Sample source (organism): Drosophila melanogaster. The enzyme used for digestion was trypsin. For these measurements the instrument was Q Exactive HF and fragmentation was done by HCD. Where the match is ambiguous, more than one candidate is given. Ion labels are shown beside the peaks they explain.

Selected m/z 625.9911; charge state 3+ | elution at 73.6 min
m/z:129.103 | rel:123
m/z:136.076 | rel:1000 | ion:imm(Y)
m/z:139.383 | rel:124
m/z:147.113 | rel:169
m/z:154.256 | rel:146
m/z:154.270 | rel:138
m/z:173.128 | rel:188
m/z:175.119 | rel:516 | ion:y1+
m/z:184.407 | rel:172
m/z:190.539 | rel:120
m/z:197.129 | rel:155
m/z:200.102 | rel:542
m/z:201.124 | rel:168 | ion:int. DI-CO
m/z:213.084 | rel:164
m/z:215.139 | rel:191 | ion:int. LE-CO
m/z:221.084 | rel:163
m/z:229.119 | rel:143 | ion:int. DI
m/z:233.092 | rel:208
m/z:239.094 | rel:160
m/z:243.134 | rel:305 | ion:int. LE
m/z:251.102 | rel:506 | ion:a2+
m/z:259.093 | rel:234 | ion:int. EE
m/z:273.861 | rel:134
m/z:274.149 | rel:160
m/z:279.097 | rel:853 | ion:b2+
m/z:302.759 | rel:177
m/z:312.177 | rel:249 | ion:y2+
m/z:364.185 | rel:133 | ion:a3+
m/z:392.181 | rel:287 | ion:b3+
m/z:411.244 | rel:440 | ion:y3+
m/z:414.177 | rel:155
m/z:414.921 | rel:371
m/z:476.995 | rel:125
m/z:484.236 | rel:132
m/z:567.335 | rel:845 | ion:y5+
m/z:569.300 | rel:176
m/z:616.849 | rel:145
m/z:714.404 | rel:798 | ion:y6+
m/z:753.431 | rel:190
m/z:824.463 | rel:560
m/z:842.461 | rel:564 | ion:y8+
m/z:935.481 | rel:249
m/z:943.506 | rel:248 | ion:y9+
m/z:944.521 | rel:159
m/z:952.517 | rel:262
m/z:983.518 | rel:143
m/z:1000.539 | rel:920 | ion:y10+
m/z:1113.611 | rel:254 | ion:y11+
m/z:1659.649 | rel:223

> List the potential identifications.
YDILEEIGTGAFGVVHR (confident, 99%)